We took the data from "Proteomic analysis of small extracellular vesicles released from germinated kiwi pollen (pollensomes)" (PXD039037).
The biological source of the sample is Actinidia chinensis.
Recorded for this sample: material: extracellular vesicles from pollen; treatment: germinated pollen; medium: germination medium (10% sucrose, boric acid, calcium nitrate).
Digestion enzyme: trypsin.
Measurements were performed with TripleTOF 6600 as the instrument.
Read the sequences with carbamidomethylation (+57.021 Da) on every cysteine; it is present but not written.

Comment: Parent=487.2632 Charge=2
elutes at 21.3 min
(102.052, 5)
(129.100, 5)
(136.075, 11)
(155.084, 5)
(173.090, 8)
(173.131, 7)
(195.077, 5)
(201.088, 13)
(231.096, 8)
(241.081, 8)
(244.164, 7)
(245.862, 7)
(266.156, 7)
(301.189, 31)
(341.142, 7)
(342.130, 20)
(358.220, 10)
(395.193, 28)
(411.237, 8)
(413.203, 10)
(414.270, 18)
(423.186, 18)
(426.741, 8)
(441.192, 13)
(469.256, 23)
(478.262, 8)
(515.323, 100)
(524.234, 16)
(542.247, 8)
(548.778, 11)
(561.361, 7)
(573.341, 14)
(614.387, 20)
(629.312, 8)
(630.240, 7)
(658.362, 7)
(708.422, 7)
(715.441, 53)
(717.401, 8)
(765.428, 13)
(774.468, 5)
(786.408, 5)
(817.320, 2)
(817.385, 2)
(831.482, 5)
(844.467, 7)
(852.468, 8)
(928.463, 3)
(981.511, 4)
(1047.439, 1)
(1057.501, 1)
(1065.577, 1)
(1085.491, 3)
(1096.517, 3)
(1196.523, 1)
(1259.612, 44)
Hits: {"EETVTLGPK": "99%"}
Modifications: none | Molecular formula: C42H72N10O16 | Mass error: -1.0 ppm | Share of listed intensity explained: 46% | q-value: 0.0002 | From protein: 40S ribosomal protein like (CEY00_Acc25209, A0A2R6PY85) | Residues: 10-18 | Species: Actinidia chinensis | Measured neutral mass: 972.512 Da
Explained peaks: y2 (244.16), y3 (301.19), y4 (414.27), y5 (515.32), y6 (614.39), y7 (715.44), y7^2 (358.22), y8 (844.47), b2-H2O (241.08), b3-H2O (342.13), b4-H2O (441.19), b5-H2O (542.25), a2 (231.10), precursor-H2O^2 (478.26)